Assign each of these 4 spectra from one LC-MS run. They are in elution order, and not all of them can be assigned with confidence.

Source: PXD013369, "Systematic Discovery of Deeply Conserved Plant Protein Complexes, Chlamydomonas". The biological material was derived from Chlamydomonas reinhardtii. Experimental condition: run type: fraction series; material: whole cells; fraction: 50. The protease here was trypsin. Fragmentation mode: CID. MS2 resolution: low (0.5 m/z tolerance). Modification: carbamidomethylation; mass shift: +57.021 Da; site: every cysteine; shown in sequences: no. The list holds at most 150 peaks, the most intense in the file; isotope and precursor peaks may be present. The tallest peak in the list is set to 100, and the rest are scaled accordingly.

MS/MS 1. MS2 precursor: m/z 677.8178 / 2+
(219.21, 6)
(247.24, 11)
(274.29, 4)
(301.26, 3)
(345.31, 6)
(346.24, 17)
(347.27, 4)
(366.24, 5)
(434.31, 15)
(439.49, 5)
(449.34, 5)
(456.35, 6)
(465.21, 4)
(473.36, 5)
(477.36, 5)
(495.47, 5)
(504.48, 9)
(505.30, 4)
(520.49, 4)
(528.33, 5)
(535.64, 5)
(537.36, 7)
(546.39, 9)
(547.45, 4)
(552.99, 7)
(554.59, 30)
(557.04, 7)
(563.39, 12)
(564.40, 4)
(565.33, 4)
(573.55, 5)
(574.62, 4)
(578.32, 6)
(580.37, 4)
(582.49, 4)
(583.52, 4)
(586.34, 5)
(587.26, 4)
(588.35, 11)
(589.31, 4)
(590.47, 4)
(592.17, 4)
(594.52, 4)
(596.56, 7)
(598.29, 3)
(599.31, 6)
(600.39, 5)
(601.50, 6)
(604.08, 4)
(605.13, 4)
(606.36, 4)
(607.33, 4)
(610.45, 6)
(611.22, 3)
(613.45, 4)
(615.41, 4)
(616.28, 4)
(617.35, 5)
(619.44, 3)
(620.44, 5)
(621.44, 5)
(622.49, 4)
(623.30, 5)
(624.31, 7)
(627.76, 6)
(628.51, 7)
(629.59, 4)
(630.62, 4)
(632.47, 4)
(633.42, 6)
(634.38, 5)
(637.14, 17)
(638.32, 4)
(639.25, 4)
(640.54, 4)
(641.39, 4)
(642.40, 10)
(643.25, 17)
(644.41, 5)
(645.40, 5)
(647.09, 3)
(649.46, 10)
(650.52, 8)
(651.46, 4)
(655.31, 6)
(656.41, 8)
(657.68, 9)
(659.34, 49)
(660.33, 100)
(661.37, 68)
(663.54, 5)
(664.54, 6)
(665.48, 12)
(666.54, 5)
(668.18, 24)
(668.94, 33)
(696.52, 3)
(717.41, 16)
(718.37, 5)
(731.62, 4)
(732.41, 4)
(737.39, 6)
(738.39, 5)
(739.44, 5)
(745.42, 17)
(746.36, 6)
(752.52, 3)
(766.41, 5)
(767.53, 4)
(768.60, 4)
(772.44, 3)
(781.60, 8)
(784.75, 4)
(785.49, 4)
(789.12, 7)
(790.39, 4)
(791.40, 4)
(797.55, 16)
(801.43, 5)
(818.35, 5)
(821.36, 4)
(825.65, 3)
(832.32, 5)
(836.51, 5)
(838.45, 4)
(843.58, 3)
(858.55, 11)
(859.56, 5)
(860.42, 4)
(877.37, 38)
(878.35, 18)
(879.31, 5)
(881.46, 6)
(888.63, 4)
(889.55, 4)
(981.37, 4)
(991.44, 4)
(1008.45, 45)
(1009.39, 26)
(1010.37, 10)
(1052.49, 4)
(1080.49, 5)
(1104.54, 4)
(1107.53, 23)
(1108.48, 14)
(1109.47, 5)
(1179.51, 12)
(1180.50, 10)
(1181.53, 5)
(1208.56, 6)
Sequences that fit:
* VFVMCEDQAVR via the M+1 peak 0.99
Cleavages seen: 9 of 10
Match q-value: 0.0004
From protein: glycine--tRNA ligase (CHLRE_10g433000v5, A0A2K3D9Z9)
Protein positions: 1073-1083
Organism: Chlamydomonas reinhardtii
Observed mass: 1353.621 Da (M+1 peak)
Residues the ladder does not order: V1-F2
Peaks accounted for:
- a2, 219.21
- b2, 247.24
- y2, 274.29
- y3, 345.31
- b3, 346.24
- y4, 473.36
- b4, 477.36
- y9++, 554.59
- y5, 588.35
- y5 isotope, 589.31
- p-H2O++, 668.18
- y6, 717.41
- y6 isotope, 718.37
- b6, 766.41
- y7, 877.37
- y7 isotope, 878.35
- b7, 881.46
- y8, 1008.45
- b9, 1080.49
- y9, 1107.53
- y9 isotope, 1108.48
- b10, 1179.51
- b10 isotope, 1180.50

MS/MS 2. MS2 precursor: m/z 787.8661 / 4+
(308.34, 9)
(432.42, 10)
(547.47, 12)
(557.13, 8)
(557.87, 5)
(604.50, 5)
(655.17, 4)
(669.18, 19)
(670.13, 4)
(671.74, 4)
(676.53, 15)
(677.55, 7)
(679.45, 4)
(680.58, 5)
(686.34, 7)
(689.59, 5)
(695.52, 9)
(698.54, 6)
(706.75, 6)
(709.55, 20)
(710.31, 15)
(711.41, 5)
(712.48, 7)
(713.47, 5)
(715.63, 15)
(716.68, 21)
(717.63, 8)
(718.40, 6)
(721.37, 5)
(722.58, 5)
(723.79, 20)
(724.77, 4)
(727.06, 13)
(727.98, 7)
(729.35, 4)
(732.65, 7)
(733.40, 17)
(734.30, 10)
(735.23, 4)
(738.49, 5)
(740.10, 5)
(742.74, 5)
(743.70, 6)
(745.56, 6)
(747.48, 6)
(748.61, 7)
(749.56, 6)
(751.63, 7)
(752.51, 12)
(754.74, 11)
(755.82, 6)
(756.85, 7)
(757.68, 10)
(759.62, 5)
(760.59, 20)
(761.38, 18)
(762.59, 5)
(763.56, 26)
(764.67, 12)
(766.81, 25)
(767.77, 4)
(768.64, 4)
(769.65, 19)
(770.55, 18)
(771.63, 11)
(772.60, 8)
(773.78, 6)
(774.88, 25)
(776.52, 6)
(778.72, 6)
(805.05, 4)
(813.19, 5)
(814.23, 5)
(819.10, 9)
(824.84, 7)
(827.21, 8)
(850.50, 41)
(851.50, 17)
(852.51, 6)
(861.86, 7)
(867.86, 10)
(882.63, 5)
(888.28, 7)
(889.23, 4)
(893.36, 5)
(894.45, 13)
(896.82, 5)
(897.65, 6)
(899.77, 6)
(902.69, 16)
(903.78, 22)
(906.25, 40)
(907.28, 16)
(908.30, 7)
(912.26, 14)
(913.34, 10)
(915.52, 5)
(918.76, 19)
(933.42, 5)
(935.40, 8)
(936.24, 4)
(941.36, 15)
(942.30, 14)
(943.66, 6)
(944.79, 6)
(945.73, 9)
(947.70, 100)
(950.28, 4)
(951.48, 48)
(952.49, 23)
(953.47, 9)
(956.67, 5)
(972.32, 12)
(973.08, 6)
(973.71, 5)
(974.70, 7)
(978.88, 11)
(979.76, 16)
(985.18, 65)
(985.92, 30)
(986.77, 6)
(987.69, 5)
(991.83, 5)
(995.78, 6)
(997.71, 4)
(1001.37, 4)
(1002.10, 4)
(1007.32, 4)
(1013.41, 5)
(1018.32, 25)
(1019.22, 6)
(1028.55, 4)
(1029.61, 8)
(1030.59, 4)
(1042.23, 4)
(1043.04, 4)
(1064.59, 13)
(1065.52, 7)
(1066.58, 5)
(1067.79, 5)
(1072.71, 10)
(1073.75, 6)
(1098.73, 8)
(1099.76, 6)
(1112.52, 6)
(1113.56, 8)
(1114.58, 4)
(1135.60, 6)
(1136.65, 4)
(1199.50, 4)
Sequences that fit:
* GHISGCTGGWWHPSDKFTALTSSEDGTVR via the M+2 peak 0.99
Cleavages seen: 11 of 28
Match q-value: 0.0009
From protein: Uncharacterized protein (CHLRE_04g217750v5, A0A2K3DTD7)
Protein positions: 408-436
Organism: Chlamydomonas reinhardtii
Observed mass: 3147.435 Da (M+2 peak)
Residues the ladder does not order: G1-H2, S4-H12, P13-T18, G26-R29
Peaks accounted for:
- b3, 308.34
- y4, 432.42
- y5, 547.47
- b12++, 669.18
- y6, 676.53
- y6 isotope, 677.55
- y7, 763.56
- y7 isotope, 764.67
- y8, 850.50
- y8 isotope, 851.50
- y17++, 906.25
- y9, 951.48
- y9 isotope, 952.49
- y27+++, 985.18
- y10, 1064.59
- y10 isotope, 1065.52
- y11, 1135.60
- y11 isotope, 1136.65

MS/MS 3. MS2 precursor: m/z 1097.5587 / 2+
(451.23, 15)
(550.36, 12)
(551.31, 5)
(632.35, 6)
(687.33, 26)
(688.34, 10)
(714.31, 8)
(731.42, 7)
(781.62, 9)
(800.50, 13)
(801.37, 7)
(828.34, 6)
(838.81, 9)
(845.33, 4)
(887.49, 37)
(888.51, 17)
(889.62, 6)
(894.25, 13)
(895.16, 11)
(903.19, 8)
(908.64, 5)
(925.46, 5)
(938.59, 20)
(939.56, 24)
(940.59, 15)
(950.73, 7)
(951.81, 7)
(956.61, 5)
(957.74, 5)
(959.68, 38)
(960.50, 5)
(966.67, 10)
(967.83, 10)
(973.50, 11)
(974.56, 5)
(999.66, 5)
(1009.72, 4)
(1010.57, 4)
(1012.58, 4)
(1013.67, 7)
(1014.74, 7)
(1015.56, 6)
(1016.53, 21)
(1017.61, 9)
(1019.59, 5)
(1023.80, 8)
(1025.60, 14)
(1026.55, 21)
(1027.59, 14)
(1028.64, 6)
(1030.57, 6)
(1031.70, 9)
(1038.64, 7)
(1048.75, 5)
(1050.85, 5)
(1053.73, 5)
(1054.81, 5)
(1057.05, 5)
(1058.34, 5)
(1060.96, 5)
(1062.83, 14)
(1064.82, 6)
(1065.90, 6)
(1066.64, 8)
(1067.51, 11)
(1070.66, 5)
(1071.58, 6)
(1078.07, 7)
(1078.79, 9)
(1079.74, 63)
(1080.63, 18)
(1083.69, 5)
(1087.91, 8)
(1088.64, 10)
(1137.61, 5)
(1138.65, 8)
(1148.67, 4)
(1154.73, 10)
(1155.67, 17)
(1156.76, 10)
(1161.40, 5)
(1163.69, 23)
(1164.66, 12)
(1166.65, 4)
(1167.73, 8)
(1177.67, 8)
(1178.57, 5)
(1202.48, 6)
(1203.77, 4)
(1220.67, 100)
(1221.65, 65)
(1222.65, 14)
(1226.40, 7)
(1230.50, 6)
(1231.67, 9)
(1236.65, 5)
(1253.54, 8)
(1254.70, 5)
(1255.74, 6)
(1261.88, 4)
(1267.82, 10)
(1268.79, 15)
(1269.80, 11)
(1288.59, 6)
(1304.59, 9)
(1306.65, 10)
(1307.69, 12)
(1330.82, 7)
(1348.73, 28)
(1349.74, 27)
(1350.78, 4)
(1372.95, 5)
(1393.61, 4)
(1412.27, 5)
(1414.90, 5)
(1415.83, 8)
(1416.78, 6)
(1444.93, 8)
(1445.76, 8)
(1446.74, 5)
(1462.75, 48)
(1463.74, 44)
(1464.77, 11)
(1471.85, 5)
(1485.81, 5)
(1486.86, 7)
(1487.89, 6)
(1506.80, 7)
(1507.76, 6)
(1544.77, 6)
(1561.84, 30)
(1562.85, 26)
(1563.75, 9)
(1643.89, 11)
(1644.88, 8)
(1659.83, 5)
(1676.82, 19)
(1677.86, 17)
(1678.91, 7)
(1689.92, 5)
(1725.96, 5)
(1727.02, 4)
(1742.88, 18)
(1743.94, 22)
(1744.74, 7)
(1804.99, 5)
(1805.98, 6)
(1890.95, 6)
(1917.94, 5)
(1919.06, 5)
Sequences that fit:
* FQLQDVNKGFESLHVFER via the M+1 peak 0.99
Cleavages seen: 15 of 17
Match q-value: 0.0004
From protein: Uncharacterized protein (CHLRE_10g421300v5, A0A2K3D970)
Protein positions: 185-202
Organism: Chlamydomonas reinhardtii
Observed mass: 2193.103 Da (M+1 peak)
Residues the ladder does not order: F16-R18
Peaks accounted for:
- y3, 451.23
- y4, 550.36
- y4 isotope, 551.31
- b5, 632.35
- y5, 687.33
- y5 isotope, 688.34
- b6-NH3, 714.31
- b6, 731.42
- y13++, 781.62
- y6, 800.50
- y6 isotope, 801.37
- b7-NH3, 828.34
- b7, 845.33
- y7, 887.49
- y7 isotope, 888.51
- y15++, 903.19
- b8-NH3, 956.61
- y16++, 959.68
- b8, 973.50
- b8 isotope, 974.56
- b9-H2O, 1012.58
- y8, 1016.53
- y8 isotope, 1017.61
- y17++, 1023.80
- b9, 1030.57
- y9, 1163.69
- y9 isotope, 1164.66
- b10, 1177.67
- b10 isotope, 1178.57
- y10, 1220.67
- y10 isotope, 1221.65
- b11-H2O, 1288.59
- b11, 1306.65
- y11, 1348.73
- y11 isotope, 1349.74
- b12, 1393.61
- y12, 1462.75
- y12 isotope, 1463.74
- b13, 1506.80
- b13 isotope, 1507.76
- y13-NH3, 1544.77
- y13, 1561.84
- y13 isotope, 1562.85
- b14, 1643.89
- b14 isotope, 1644.88
- y14-NH3, 1659.83
- y14, 1676.82
- y14 isotope, 1677.86
- b15-NH3, 1725.96
- b15-NH3 isotope, 1727.02
- b15, 1742.88
- b15 isotope, 1743.94
- y15, 1804.99
- y15 isotope, 1805.98
- y16, 1917.94
- y16 isotope, 1919.06

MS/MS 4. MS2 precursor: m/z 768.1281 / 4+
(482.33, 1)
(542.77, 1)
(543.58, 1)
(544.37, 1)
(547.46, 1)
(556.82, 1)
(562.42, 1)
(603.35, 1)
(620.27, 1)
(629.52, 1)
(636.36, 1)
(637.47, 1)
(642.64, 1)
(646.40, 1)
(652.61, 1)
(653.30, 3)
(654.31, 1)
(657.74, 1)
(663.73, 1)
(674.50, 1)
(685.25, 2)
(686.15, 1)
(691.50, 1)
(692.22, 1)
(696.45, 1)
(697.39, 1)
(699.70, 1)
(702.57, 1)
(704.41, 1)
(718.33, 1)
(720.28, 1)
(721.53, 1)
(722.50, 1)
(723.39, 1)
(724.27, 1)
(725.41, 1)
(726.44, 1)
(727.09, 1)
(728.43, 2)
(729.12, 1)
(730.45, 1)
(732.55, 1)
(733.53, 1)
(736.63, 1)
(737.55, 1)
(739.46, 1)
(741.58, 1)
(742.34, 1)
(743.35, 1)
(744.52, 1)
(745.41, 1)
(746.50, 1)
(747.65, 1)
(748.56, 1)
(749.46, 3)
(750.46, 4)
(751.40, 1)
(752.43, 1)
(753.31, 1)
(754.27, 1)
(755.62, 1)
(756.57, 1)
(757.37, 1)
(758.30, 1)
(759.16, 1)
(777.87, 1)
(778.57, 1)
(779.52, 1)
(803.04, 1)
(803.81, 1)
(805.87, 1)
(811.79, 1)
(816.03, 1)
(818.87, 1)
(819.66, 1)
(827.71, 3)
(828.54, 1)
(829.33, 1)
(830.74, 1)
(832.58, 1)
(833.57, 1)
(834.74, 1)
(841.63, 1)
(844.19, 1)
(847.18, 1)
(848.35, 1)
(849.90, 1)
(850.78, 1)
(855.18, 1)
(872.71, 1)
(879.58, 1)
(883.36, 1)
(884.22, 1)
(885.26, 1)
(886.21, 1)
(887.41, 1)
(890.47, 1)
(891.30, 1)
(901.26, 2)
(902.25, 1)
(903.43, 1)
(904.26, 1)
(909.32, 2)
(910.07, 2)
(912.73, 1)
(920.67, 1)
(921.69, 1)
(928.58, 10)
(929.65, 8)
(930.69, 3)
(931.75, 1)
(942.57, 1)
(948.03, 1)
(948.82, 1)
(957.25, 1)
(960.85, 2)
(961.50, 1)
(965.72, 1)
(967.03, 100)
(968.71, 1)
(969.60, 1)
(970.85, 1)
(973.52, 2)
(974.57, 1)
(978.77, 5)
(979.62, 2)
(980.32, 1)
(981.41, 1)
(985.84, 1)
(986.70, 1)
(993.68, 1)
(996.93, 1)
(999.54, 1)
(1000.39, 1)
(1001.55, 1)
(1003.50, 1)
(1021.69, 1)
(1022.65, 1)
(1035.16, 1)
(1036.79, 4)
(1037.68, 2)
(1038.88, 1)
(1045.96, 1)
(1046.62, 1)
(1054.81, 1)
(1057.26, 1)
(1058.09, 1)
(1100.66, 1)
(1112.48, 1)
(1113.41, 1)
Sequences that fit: not identified
Observed mass: 3068.483 Da